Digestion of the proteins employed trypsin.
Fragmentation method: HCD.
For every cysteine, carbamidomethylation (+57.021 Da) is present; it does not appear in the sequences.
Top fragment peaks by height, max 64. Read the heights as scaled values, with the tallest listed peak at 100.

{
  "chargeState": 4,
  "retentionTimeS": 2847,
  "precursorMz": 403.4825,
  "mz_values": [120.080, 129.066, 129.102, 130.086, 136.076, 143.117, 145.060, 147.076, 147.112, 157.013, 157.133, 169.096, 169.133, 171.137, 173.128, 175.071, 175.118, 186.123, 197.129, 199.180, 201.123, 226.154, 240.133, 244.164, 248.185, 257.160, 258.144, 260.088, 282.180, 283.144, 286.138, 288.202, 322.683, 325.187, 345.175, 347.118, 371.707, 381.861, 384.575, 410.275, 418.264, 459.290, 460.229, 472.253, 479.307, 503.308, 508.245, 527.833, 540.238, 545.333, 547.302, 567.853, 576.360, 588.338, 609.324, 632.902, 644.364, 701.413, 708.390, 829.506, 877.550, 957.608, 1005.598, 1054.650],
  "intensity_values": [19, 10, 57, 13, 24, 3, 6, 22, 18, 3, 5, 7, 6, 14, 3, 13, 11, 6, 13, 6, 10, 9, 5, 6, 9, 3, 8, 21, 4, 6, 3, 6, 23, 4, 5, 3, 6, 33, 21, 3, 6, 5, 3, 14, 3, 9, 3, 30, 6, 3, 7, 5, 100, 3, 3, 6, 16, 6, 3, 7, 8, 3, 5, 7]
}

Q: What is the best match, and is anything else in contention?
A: SSGDIPPKKLEALQK
Confidence in the match: 99%

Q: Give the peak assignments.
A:
* 576.360 = y10++
* 129.102 = y1-H2O
* 527.833 = y9++
* 147.076 = a2
* 260.088 = int SGD
* 384.575 = y10+++
* 147.112 = y1
* 130.086 = y1-NH3
* 175.071 = b2
* 258.144 = y2-NH3
* 1054.650 = y9
* 829.506 = y7
* 632.902 = y11++
* 701.413 = y6
* 459.290 = y4
* 567.853 = y10-NH3++
* 257.160 = y2-H2O
* 347.118 = b4
* 286.138 = int GDI
* 479.307 = y8++
* 588.338 = y5
* 957.608 = y8

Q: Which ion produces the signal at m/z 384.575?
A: The peak at m/z 384.575 is assigned to y10+++, which represents the last 10 residues (PPKKLEALQK), charge 3+.